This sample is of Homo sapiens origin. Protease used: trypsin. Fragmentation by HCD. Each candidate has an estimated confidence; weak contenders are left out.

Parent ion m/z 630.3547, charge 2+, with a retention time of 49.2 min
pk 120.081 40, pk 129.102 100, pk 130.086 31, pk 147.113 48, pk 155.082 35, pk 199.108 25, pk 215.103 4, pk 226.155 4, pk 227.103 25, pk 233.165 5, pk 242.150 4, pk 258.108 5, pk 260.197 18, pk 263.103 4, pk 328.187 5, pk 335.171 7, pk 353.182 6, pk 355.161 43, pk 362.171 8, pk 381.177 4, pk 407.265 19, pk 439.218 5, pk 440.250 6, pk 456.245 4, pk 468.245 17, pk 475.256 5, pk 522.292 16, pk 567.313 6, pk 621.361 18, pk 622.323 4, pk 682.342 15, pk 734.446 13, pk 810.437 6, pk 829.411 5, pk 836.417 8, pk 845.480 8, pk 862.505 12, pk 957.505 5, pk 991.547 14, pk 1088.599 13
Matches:
* [Carbamyl]-KPEQIVDFLK (prob. 99%)
Mods: carbamylation on the N-terminus
Chemical formula: C58H94N14O17
Precursor mass error: +2.1 ppm
Backbone bonds with an ion: 9 of 9
Source protein: Serine/threonine-protein phosphatase 6 regulatory subunit 3 (PPP6R3, Q5H9R7)
Protein's organism: Homo sapiens
Order taken from the database: none
Ions assigned:
ion	m/z
immonium F	120.081
y1-H2O	129.102
y1-NH3	130.086
y1	147.113
internal PE-CO	199.108
internal VD	215.103
internal PE	227.103
internal QI	242.150
internal EQ	258.108
y2	260.197
internal DF	263.103
internal IVD	328.187
internal PEQ	355.161
internal VDF	362.171
b3-NH3	381.177
y3	407.265
internal QIVD	456.245
internal PEQI	468.245
internal IVDF	475.256
y4	522.292
internal PEQIV	567.313
y5	621.361
b5-NH3	622.323
internal PEQIVD	682.342
y6	734.446
b7-NH3	836.417
y7-NH3	845.480
y7	862.505
y8	991.547
y9	1088.599